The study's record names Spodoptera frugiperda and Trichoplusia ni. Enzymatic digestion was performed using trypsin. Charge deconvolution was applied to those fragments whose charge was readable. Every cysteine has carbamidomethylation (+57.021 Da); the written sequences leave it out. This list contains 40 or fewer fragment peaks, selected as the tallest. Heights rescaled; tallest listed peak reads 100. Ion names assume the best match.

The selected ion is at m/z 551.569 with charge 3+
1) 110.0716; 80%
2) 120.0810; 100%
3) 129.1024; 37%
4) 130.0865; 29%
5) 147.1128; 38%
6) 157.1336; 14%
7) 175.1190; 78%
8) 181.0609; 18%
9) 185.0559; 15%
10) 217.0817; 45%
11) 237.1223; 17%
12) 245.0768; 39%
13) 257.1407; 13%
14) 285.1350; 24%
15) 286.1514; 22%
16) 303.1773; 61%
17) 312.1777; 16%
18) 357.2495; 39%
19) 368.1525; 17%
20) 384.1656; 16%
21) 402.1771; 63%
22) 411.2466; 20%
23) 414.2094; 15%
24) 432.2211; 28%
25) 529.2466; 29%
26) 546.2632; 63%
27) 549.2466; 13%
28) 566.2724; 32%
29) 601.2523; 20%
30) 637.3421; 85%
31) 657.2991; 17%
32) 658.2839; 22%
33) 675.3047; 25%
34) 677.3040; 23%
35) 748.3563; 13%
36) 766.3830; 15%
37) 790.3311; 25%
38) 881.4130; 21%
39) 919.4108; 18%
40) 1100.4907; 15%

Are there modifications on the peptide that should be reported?
No modifications to list.

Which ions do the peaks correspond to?
175.12 (y1) | 303.18 (y2) | 432.22 (y3) | 546.26 (y4) | 675.30 (y5) | 790.33 (y6) | 402.18 (b3) | 549.25 (b4) | 677.30 (b5) | 286.15 (y2-NH3) | 414.21 (y3-H2O) | 657.30 (y5-H2O) | 658.28 (y5-NH3) | 384.17 (b3-H2O) | 237.12 (a2) | 217.08 (internal-DE-CO) | 245.08 (internal-DE) | 257.14 (internal-HF-CO) | 285.14 (internal-HF) | 110.07 (imm(H)) | 120.08 (imm(F))

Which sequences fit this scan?
TYHFQADDENEQR
Confidence in the match: very high, 99%